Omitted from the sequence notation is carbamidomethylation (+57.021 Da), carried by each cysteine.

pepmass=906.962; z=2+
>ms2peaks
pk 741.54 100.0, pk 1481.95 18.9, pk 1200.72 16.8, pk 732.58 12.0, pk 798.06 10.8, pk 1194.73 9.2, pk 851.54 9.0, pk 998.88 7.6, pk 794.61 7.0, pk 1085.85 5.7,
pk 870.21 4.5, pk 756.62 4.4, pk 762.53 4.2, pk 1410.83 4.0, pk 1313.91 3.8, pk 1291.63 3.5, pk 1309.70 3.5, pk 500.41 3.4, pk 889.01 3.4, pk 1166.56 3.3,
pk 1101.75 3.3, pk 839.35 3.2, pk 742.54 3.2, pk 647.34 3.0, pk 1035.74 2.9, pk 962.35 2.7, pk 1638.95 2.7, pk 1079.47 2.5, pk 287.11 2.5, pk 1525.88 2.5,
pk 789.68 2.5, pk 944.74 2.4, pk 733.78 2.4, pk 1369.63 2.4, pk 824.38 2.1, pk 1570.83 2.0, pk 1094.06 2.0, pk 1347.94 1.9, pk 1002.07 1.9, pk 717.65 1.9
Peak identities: {"647.34": "y5", "794.61": "y6 +F", "851.54": "y7 +G", "1085.85": "y9 +SF", "1200.72": "y10 +D", "1313.91": "y11 +I", "1481.95": "y13 +PA", "741.54": "y13++", "798.06": "y14++ +I", "500.41": "b5", "1166.56": "b11", "1309.70": "b12 +E(+14.02)", "1410.83": "b13 +T", "1525.88": "b14 +D", "1638.95": "b15 +L", "732.58": "y13-H2O++", "944.74": "b9-H2O", "1291.63": "b12-H2O"}
First choice: AFIPAIDSFGFE(+14.02)TDLR [0.90]
Chemical formula: C85H125N19O25
Theoretical neutral mass: 1811.9094 Da
Intensity explained: 75%
Backbone bonds with an ion: 12 of 15
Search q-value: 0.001
From protein: 116 kDa U5 small nuclear ribonucleoprotein component (EFTUD2, Q15029)
Protein positions: 873-888
Protein's organism: Homo sapiens
Stretches of unproven order: A1-F2, P4-A5, S8-F9

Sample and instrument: The specimen is from Homo sapiens. Sample details: strain: MCF-7; material: cells; extract: immunoprecipitate, in-gel trypsin digest. Proteins were digested with trypsin. Fragment masses are of low resolution, good to about 0.5 m/z.